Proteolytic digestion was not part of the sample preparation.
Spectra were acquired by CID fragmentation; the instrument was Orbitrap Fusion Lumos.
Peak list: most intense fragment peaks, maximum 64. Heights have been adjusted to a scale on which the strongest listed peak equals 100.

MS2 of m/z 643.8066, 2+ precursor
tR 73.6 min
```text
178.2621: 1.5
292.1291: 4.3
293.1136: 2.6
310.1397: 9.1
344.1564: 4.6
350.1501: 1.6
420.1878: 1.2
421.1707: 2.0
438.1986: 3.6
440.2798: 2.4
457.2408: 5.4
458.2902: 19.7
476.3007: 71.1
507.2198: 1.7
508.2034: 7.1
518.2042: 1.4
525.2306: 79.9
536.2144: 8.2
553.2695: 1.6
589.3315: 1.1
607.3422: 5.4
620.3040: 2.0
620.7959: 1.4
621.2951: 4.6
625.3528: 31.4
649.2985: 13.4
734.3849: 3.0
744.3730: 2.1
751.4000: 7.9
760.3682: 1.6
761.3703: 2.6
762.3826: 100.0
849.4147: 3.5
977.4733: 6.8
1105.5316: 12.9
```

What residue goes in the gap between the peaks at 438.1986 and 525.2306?
Between the peaks lies a gap of 87.0320, matching serine (S), for which the residue mass is 87.0320.

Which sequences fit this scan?
YWGEIISQQY
Match probability: 99%

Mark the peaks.
762.38 b6+; 525.23 y4+; 649.30 b5+; 1105.53 b9+; 310.14 y2+; 536.21 b4+; 751.40 y6+; 508.20 y4-NH3+; 977.47 b8+; 457.24 int(ISQQ); 344.16 int(SQQ); 292.13 y2-H2O+; 438.20 y3+; 849.41 b7+; 734.38 a6+; 293.11 y2-NH3+; 744.37 b6-H2O+; 620.30 y5-H2O+; 421.17 y3-NH3+; 507.22 y4-H2O+; 350.15 b2+; 518.20 b4-H2O+; 420.19 y3-H2O+

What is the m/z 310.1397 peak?
The ion observed at m/z 310.1397 is y2+. It represents the last 2 residues (QY), charge 1+.